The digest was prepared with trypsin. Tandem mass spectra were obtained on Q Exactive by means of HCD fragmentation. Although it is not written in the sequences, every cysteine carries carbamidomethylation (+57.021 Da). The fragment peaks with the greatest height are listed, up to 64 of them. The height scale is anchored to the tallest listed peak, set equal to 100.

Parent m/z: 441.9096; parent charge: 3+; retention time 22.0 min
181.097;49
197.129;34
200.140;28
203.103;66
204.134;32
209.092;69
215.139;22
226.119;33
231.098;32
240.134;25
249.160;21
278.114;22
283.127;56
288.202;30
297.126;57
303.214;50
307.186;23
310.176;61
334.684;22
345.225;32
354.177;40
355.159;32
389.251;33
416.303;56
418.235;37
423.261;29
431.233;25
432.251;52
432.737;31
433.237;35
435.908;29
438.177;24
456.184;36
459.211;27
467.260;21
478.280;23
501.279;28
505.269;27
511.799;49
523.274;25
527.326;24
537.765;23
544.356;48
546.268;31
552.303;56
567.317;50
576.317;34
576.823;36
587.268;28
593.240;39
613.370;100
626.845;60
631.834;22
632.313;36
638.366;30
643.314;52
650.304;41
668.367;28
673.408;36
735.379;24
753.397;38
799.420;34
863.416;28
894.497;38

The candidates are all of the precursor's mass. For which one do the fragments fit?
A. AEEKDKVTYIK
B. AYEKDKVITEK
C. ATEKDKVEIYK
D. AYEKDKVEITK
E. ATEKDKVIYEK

The answer is C, ATEKDKVEIYK. Matched b and y ions per candidate: 2 for A, 2 for B, 7 for C, 2 for D and 5 for E.

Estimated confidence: almost certain, 99%
Peak identities: y2 at 310.18; y10+++ at 418.24; y3 at 423.26; prec-H2O+++ at 435.91; y8++ at 511.80; y4 at 552.30; y9-H2O++ at 567.32; y9++ at 576.32; y9++ M+1 at 576.82; y10++ at 626.85; y7 at 894.50